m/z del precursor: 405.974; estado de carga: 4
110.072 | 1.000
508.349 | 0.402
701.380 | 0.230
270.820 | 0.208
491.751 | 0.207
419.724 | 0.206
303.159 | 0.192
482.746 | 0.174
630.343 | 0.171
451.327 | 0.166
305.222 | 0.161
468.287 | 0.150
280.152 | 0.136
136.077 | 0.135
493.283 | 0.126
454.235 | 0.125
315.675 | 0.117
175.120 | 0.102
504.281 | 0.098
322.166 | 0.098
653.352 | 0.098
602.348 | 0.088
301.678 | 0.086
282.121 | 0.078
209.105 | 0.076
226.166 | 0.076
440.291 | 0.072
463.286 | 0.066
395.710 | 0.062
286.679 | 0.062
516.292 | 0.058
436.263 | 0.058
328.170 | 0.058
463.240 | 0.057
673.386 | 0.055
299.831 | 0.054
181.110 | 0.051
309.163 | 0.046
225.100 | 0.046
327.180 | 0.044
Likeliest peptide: [+304.2071]-MGHAHSGMGK[+304.2071]
Estimated confidence: confident
PTMs: a TMTpro tag on the N-terminus and a TMTpro tag on K10; Monoisotopic mass: 1619.8521 Da; Matched intensity: 68%; Bonds covered: 9 of 9; Source protein: Synapsin-1 (Syn1, O88935); Residues: 270-279; Organism: Mus musculus; Neutral mass: 1619.867 Da
Peak labels: H immonium (110.072), internal HA-CO (181.110), internal HA (209.105), internal HS (225.100), y(1)++ (226.166), b(5)+++ (280.152), internal HSG (282.121), b(6)+++ (309.163), b(3)++ (315.675), b(7)+++ (328.170), b(5)++ (419.724), b(1) (436.263), y(1) (451.327), b(6)-H2O++ (454.235), b(6)++ (463.240), b(7)-H2O++ (482.746), b(7)++ (491.751), b(2) (493.283), y(2) (508.349), a(3) (602.348), b(3) (630.343), a(4) (673.386), b(4) (701.380)

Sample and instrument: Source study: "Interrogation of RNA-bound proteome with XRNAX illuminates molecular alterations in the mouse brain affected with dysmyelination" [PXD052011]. Sample organism: Mus musculus. Recorded for this sample: material: whole brain. Digestion of the proteins employed trypsin. How were the spectra acquired? On Q Exactive HF-X, using HCD.